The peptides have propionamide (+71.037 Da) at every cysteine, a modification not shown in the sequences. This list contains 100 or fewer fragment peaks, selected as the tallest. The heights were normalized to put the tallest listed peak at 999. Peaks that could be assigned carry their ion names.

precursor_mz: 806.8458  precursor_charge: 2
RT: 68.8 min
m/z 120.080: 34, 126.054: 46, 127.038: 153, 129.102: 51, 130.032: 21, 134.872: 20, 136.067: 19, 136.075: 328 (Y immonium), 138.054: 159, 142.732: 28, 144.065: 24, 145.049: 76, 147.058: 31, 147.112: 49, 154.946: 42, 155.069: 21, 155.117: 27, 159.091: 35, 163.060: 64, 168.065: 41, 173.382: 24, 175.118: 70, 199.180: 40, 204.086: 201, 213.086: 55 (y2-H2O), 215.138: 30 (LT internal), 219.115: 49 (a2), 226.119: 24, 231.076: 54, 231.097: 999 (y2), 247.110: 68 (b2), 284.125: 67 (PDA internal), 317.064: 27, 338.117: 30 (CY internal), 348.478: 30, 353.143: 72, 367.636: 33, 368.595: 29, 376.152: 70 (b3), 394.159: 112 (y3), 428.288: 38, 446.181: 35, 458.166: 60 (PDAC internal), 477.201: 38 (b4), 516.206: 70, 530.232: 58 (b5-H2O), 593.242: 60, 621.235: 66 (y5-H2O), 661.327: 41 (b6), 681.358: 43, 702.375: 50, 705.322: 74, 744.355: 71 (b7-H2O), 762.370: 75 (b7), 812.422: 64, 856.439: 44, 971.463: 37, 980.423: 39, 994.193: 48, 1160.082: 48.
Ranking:
#1 M[Oxidation]VETALTPDACYPD, probability 99%
Modifications: oxidation on M1 | Calculated mass: 1611.6797 Da | Precursor error: -1.6 ppm | Protein's organism: Homo sapiens

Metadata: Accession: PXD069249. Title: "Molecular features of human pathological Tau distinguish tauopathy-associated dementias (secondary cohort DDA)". The sample is from Homo sapiens. Pathological Tau was isolated from post-mortem brain tissue of people with different tauopathies to find disease-specific molecular features. This subset compares progressive supranuclear palsy, corticobasal degeneration and Pick's disease in one brain region (Brodmann area 39). The sample: material: brain tissue, Brodmann area 39; extract: sarkosyl-insoluble fraction; clinical group: progressive supranuclear palsy. Proteins were cut into peptides with trypsin. Spectra were acquired by HCD fragmentation; the instrument was Q Exactive HF.